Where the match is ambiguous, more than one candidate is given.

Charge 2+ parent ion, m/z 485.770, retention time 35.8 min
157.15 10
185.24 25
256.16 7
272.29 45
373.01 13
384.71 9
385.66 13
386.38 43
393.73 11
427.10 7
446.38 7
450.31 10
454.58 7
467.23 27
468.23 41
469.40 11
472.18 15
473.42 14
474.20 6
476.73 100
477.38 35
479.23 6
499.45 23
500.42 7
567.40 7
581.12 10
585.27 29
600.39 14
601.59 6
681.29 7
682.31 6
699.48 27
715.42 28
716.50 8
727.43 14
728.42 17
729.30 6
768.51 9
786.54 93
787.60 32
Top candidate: ALADTINPR [0.99]
PTMs: none; Formula: C41H71N13O14; Protein match: Glutamine--fructose-6-phosphate aminotransferase [isomerizing] (SAMN02745229_01446, A0A1M5YFY5); Protein positions: 261-269; Taxon: Butyrivibrio fibrisolvens; Residues the ladder does not order: P8-R9
Fragment assignments: {"precursor-H2O++": 476.73, "y7+": 786.54, "y2+": 272.29, "y3+": 386.38, "y7+ M+1": 787.60, "b6+": 585.27, "y6+": 715.42, "b7+": 699.48, "b2+": 185.24, "y4+": 499.45, "b5+": 472.18, "y5+": 600.39, "y7++": 393.73, "a2+ or y1-H2O+": 157.15, "y8++": 450.31, "y7-H2O+ or a8+": 768.51, "y6+ M+1": 716.50, "b7-H2O+": 681.29, "y4+ M+1": 500.42, "b3+": 256.16, "b6-H2O+": 567.40, "y5+ M+1": 601.59}

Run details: Peptides were produced with trypsin as the protease. The spectra were recorded with CID fragmentation. MS2 resolution: low (0.5 m/z tolerance).